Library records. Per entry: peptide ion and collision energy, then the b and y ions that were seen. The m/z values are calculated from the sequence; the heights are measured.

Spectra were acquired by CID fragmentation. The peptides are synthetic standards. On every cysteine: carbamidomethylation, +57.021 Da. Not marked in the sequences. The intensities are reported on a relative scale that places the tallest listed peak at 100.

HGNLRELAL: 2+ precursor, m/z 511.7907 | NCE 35
195.088: 12 <b(2)>,
203.139: 3 <y(2)>,
289.662: 2 <b(5)^2>,
301.187: 1 <y(5)^2>,
309.131: 3 <b(3)>,
316.223: 1 <y(3)>,
354.183: 11 <b(6)^2>,
357.729: 1 <y(6)^2>,
410.725: 45 <b(7)^2>,
414.751: 1 <y(7)^2>,
422.215: 3 <b(4)>,
443.261: 1 <y(8)^2>,
446.243: 100 <b(8)^2>,
578.316: 3 <b(5)>,
601.367: 7 <y(5)>,
707.358: 2 <b(6)>,
714.451: 10 <y(6)>,
820.442: 6 <b(7)>,
828.494: 22 <y(7)>,
885.515: 50 <y(8)>,
891.480: 5 <b(8)>

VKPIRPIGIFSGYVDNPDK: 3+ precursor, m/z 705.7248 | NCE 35
228.171: 2 <b(2)>,
262.140: 1 <y(2)>,
325.223: 1 <b(3)>,
344.169: 1 <y(6)^2>,
346.234: 1 <b(6)^2>,
359.193: 1 <y(3)>,
402.776: 1 <b(7)^2>,
431.287: 1 <b(8)^2>,
438.307: 1 <b(4)>,
454.211: 1 <y(8)^2>,
473.235: 2 <y(4)>,
487.829: 1 <b(9)^2>,
497.727: 1 <y(9)^2>,
561.363: 2 <b(10)^2>,
571.262: 1 <y(10)^2>,
588.262: 1 <y(5)>,
594.409: 1 <b(5)>,
604.879: 1 <b(11)^2>,
633.390: 2 <b(12)^2>,
656.314: 1 <y(12)^2>,
687.331: 3 <y(6)>,
691.461: 1 <b(6)>,
714.922: 1 <b(13)^2>,
761.383: 1 <y(14)^2>,
764.456: 1 <b(14)^2>,
804.545: 1 <b(7)>,
821.969: 2 <b(15)^2>,
839.433: 1 <y(15)^2>,
850.394: 1 <y(7)>,
861.567: 1 <b(8)>,
878.991: 1 <b(16)^2>,
895.975: 1 <y(16)^2>,
907.416: 2 <y(8)>,
927.517: 2 <b(17)^2>,
944.502: 100 <y(17)^2>,
974.651: 1 <b(9)>,
985.031: 1 <b(18)^2>,
994.448: 2 <y(9)>,
1008.549: 1 <y(18)^2>,
1121.719: 1 <b(10)>,
1141.516: 1 <y(10)>,
1208.751: 1 <b(11)>,
1254.600: 1 <y(11)>,
1265.773: 1 <b(12)>,
1311.622: 1 <y(12)>,
1521.758: 1 <y(14)>

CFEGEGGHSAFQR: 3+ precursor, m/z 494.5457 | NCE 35
175.119: 1 <y(1)>,
225.627: 1 <y(3)^2>,
261.145: 1 <y(4)^2>,
303.178: 2 <y(2)>,
308.106: 23 <b(2)>,
373.191: 5 <y(6)^2>,
401.701: 4 <y(7)^2>,
430.212: 37 <y(8)^2>,
437.149: 19 <b(3)>,
437.661: 17 <b(8)^2>,
450.246: 7 <y(3)>,
481.177: 4 <b(9)^2>,
516.696: 1 <b(10)^2>,
521.283: 7 <y(4)>,
523.244: 100 <y(10)^2>,
587.765: 100 <y(11)^2>,
590.230: 2 <b(11)^2>,
608.315: 14 <y(5)>,
623.213: 3 <b(5)>,
654.259: 3 <b(12)^2>,
661.300: 22 <y(12)^2>,
680.234: 1 <b(6)>,
737.256: 1 <b(7)>,
745.374: 1 <y(6)>,
802.395: 1 <y(7)>,
859.417: 1 <y(8)>,
874.315: 1 <b(8)>,
961.347: 1 <b(9)>,
1032.384: 1 <b(10)>,
1179.452: 1 <b(11)>

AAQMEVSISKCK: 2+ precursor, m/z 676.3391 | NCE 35
271.140: 20 <b(3)>,
307.143: 27 <y(2)>,
402.181: 8 <b(4)>,
411.231: 3 <y(7)^2>,
435.238: 12 <y(3)>,
475.752: 2 <y(8)^2>,
522.270: 57 <y(4)>,
523.271: 14 <b(10)^2>,
531.223: 21 <b(5)>,
541.273: 14 <y(9)^2>,
603.286: 4 <b(11)^2>,
605.302: 41 <y(10)^2>,
630.292: 25 <b(6)>,
635.354: 30 <y(5)>,
640.820: 32 <y(11)^2>,
717.324: 7 <b(7)>,
722.387: 100 <y(6)>,
821.455: 85 <y(7)>,
830.408: 4 <b(8)>,
917.440: 5 <b(9)>,
950.498: 71 <y(8)>,
1045.535: 4 <b(10)>,
1081.538: 58 <y(9)>,
1205.565: 10 <b(11)>,
1209.597: 4 <y(10)>,
1280.634: 1 <y(11)>